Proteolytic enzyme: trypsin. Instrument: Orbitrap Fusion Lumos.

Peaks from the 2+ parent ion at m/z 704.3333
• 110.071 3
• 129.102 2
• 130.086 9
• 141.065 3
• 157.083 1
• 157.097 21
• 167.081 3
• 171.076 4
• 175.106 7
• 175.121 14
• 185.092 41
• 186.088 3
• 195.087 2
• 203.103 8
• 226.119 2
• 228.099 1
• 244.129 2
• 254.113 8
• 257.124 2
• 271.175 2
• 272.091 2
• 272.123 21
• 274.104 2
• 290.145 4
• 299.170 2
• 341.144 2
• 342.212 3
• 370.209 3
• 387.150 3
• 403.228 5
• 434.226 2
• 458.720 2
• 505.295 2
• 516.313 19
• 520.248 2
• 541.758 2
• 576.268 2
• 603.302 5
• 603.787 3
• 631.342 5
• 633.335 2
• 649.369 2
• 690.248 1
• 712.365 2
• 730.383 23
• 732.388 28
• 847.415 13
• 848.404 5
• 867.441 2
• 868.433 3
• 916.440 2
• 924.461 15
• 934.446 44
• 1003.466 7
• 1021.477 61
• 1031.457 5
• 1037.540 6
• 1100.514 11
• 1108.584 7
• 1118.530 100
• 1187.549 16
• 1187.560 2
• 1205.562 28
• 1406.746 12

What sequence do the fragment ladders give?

The precursor at m/z 704.3333 with charge 2+ has a neutral mass of 1406.652 Da.

y series from the C-terminal end, starting value H2O + H+ (19.018):
y1 175.121: +156.103 = R
y2 290.145: +115.024 = D
y3 403.228: +113.083 = L/I
y4 516.313: +113.085 = L/I
y5 631.342: +115.029 = D
y6 732.388: +101.046 = T
y7 847.415: +115.027 = D
y8 934.446: +87.031 = S
y9 1021.477: +87.031 = S
y11 1205.562: +184.085 = a gap (could be P + S, in either order)
What remains between the final y ion and the whole peptide (MH+)? 202.10 = a gap (could be A + M, or T + T, in either order)

These singly charged ions give only part of the sequence: <202.10><184.085>SSDTDLLDR. I and L are not distinguished.

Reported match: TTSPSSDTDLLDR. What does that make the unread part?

202.10 = TT (calculated 202.095)
184.085 = SP (calculated 184.085)
Its calculated mass is 1406.653 Da, and the precursor gives 1406.652.

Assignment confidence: almost certain, 99%
Fragment assignments:
m/z 175.106: a2
m/z 175.121: y1
m/z 185.092: b2-H2O
m/z 203.103: b2
m/z 272.123: b3-H2O
m/z 290.145: y2
m/z 387.150: int(PSSD)
m/z 403.228: y3
m/z 458.720: y8-H2O++
m/z 516.313: y4
m/z 631.342: y5
m/z 732.388: y6
m/z 847.415: y7
m/z 916.440: y8-H2O
m/z 934.446: y8
m/z 1003.466: y9-H2O
m/z 1021.477: y9
m/z 1100.514: b11-H2O
m/z 1187.549: y11-H2O
m/z 1205.562: y11